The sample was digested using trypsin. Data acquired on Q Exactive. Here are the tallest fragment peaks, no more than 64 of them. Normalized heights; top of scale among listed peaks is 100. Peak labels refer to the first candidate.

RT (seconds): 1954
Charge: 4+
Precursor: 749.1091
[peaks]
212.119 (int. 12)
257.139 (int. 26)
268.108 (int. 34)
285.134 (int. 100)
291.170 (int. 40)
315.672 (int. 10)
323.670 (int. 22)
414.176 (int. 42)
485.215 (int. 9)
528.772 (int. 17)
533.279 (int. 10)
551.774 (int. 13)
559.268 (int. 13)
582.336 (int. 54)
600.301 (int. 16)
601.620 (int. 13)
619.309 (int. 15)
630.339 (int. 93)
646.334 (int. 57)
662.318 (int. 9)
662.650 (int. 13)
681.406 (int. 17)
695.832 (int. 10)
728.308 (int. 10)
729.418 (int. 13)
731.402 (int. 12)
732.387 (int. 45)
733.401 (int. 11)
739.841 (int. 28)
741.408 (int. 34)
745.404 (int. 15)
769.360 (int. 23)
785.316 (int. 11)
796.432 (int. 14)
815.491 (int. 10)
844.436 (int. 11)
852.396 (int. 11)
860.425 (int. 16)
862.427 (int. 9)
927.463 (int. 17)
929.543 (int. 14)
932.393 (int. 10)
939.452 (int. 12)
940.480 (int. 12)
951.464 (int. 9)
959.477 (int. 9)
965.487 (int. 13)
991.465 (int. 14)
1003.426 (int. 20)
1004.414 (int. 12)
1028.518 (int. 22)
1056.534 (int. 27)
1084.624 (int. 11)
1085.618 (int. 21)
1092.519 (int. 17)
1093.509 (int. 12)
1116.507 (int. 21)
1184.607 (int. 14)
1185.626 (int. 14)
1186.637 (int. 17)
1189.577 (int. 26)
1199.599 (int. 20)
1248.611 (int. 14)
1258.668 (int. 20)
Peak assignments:
  285.134 b2
  646.334 y6
  582.336 y6-CH4SO
  414.176 b3
  257.139 a2
  769.360 b14(2+)
  323.670 y6(2+)
  1028.518 y10-CH4SO
  1116.507 b10
  1003.426 b9
  681.406 y7-CH4SO
  1092.519 y10
  860.425 y8
  745.404 y7
  1184.607 y12-CH4SO
  991.465 y9
  796.432 y8-CH4SO
  1248.611 y12
  601.620 b17(3+)
  939.452 y18(2+)
  785.316 b7
  728.308 b6
  932.393 b8
  862.427 y17-NH3(2+)
  951.464 b18(2+)
  485.215 b4
Matches:
  FHEAQDGFAIHGINHAGVTMDVPAM(ox)VGR 60%
  FHEAQDGFAIHGINHAGVTM(ox)DVPAMVGR 35%
Neutral mass: 2992.407 Da